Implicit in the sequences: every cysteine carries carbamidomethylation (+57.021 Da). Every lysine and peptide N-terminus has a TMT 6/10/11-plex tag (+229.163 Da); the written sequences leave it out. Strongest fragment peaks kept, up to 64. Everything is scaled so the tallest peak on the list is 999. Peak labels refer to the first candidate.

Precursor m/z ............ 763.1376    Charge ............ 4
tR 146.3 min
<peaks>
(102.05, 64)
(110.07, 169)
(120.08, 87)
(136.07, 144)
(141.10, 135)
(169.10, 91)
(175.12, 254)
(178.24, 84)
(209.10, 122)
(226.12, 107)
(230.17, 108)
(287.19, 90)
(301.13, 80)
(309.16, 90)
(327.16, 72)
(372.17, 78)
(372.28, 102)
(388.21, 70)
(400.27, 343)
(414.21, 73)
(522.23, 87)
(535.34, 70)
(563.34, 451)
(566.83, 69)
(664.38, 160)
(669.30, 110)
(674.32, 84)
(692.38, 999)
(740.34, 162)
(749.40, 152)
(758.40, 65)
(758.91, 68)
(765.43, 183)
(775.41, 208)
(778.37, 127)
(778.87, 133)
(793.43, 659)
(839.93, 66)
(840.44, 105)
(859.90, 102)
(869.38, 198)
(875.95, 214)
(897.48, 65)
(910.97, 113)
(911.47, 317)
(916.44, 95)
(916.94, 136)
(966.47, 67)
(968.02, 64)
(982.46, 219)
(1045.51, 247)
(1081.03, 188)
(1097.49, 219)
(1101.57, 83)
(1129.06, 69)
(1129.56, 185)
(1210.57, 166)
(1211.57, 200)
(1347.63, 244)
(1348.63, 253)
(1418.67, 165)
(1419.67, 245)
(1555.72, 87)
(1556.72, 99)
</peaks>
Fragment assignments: 102.05 (imm(E)); 110.07 (imm(H)); 120.08 (imm(F)); 136.07 (imm(Y)); 141.10 (int PA-28); 169.10 (int PA); 175.12 (y1); 209.10 (int HA); 226.12 (int PAG); 230.17 (intact tag); 287.19 (b1); 301.13 (int YH); 327.16 (int TPAG); 372.17 (int YHA); 372.28 (a2); 400.27 (b2); 414.21 (int LYH); 522.23 (y4); 535.34 (a3); 563.34 (b3); 664.38 (a4); 669.30 (y5); 674.32 (y11(2+)); 692.38 (b4); 740.34 (y6); 765.43 (a5); 775.41 (b5-18); 778.37 (y13(2+)); 778.87 (y13(2+) 13C); 793.43 (b5); 859.90 (y14(2+)); 869.38 (y7); 911.47 (b15-18(2+)); 916.44 (y15(2+)); 916.94 (y15(2+) 13C); 968.02 (b16-18(2+)); 982.46 (y8); 1097.49 (y9); 1101.57 (b9-18); 1129.06 (y20(2+)); 1210.57 (y10); 1211.57 (y10 13C); 1347.63 (y11); 1348.63 (y11 13C); 1418.67 (y12); 1419.67 (y12 13C); 1555.72 (y13); 1556.72 (y13 13C)
Matches:
1. GIYETPAGTVLYHAHLDIEAFTMDR	0.99
PTMs: only the fixed ones
Elemental formula: C135[13C]4H210N33[15N]O41S
Explained intensity: 82%
Cleavages seen: 18 of 24
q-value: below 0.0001
Stretches of unproven order: P6-V10, T22-D24

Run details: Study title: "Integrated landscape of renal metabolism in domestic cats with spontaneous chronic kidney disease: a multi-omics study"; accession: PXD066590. Species: Felis catus. The sample: material: kidney cortex. For digestion, trypsin was used. MS instrument: Orbitrap Fusion Lumos.